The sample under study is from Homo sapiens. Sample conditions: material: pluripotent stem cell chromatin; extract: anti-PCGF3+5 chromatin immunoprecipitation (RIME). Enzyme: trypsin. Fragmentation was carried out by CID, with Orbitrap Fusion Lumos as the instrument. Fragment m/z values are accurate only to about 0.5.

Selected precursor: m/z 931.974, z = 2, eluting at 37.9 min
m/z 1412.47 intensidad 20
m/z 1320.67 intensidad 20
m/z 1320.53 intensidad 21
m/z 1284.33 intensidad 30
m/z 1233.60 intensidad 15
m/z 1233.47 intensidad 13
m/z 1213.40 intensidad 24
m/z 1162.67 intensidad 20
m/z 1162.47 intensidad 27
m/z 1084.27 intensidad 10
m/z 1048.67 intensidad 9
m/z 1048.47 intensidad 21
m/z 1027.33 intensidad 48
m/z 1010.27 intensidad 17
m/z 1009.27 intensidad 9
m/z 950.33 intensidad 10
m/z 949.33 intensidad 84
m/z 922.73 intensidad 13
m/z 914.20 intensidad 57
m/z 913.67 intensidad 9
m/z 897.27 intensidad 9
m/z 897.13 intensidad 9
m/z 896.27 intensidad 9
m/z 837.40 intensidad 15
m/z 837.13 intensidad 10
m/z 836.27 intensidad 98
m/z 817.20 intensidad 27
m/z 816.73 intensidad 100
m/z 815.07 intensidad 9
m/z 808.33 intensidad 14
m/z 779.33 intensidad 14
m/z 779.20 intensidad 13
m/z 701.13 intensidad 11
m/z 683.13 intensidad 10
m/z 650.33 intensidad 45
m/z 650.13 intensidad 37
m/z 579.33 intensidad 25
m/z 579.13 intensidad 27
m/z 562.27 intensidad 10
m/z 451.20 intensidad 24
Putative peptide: DDPSQSANVLGEAQK[TMTpro], probability 0.99
Molecular formula: C71[13C]7H128N20[15N]2O30
Calculated mass: 1861.9342 Da
Share of listed intensity explained: 79%
Cleavages seen: 11 of 14
From protein: Immunoglobulin G-binding protein A (spa, P38507)
Organism: Staphylococcus aureus
Fragment matches:
m/z 451.20: y1
m/z 562.27: y2-NH3
m/z 579.13: y2
m/z 650.33: y3
m/z 683.13: b7-H2O
m/z 701.13: b7
m/z 779.33: y4
m/z 815.07: b8
m/z 816.73: y13++
m/z 836.27: y5
m/z 837.13: y5 M+1
m/z 896.27: b9-H2O
m/z 897.27: b9-NH3
m/z 914.20: b9
m/z 922.73: precursor-H2O++
m/z 949.33: y6
m/z 950.33: y6 M+1
m/z 1009.27: b10-H2O
m/z 1010.27: b10-NH3
m/z 1027.33: b10
m/z 1048.47: y7
m/z 1084.27: b11
m/z 1162.47: y8
m/z 1213.40: b12
m/z 1233.60: y9
m/z 1284.33: b13
m/z 1320.53: y10
m/z 1412.47: b14